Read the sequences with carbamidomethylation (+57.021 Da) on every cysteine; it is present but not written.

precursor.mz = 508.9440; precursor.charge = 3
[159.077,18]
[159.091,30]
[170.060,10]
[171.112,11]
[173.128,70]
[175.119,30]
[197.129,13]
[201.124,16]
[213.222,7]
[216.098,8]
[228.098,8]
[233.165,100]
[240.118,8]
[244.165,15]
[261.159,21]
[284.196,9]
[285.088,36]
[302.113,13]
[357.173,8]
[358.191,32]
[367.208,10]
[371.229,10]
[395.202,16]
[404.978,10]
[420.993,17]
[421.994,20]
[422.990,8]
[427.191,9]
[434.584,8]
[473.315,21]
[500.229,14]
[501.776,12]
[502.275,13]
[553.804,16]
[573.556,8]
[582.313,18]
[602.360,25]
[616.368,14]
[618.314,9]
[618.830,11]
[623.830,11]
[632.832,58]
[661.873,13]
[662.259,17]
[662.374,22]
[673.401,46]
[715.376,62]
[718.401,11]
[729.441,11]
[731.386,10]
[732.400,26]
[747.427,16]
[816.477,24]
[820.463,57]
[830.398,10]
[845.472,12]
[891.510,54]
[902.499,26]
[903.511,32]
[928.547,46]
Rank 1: FITGSQAFAEAVKR
Assignment confidence: 0.99
Formula: C69H109N19O20
Precursor error: +0.4 ppm
Explained intensity: 37%
Bond coverage: 9 of 13
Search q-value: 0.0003
Taxon: Aquifex aeolicus
Precursor neutral mass: 1523.810 Da
Marked peaks:
[159.077,18] "unknown"
[159.091,30] "unknown"
[170.060,10] "unknown"
[171.112,11] "unknown"
[173.128,70] "unknown"
[175.119,30] "y1"
[197.129,13] "unknown"
[201.124,16] "unknown"
[213.222,7] "unknown"
[216.098,8] "unknown"
[228.098,8] "unknown"
[233.165,100] "a2"
[240.118,8] "unknown"
[244.165,15] "unknown"
[261.159,21] "b2"
[284.196,9] "unknown"
[285.088,36] "unknown"
[302.113,13] "unknown"
[357.173,8] "unknown"
[358.191,32] "unknown"
[367.208,10] "unknown"
[371.229,10] "unknown"
[395.202,16] "unknown"
[404.978,10] "unknown"
[420.993,17] "unknown"
[421.994,20] "unknown"
[422.990,8] "unknown"
[427.191,9] "unknown"
[434.584,8] "unknown"
[473.315,21] "y4"
[500.229,14] "unknown"
[501.776,12] "y9-NH3²⁺"
[502.275,13] "y9-NH3²⁺+i"
[553.804,16] "y10²⁺"
[573.556,8] "unknown"
[582.313,18] "y11²⁺"
[602.360,25] "y5"
[616.368,14] "unknown"
[618.314,9] "unknown"
[618.830,11] "unknown"
[623.830,11] "y12-H2O²⁺"
[632.832,58] "y12²⁺"
[661.873,13] "unknown"
[662.259,17] "unknown"
[662.374,22] "unknown"
[673.401,46] "y6"
[715.376,62] "unknown"
[718.401,11] "unknown"
[729.441,11] "unknown"
[731.386,10] "unknown"
[732.400,26] "unknown"
[747.427,16] "unknown"
[816.477,24] "unknown"
[820.463,57] "y7"
[830.398,10] "unknown"
[845.472,12] "unknown"
[891.510,54] "y8"
[902.499,26] "unknown"
[903.511,32] "unknown"
[928.547,46] "unknown"

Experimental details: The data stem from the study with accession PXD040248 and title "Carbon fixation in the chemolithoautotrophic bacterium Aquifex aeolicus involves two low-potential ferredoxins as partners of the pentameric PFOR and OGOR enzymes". Taxonomy: Aquifex aeolicus. Sample details: strain: VF5; material: cells; medium: SME mineral medium with H2/CO2 and thiosulfate; time: late exponential phase; extract: soluble fraction. Enzyme used for proteolysis: trypsin. Instrument: Q Exactive; fragmentation: HCD.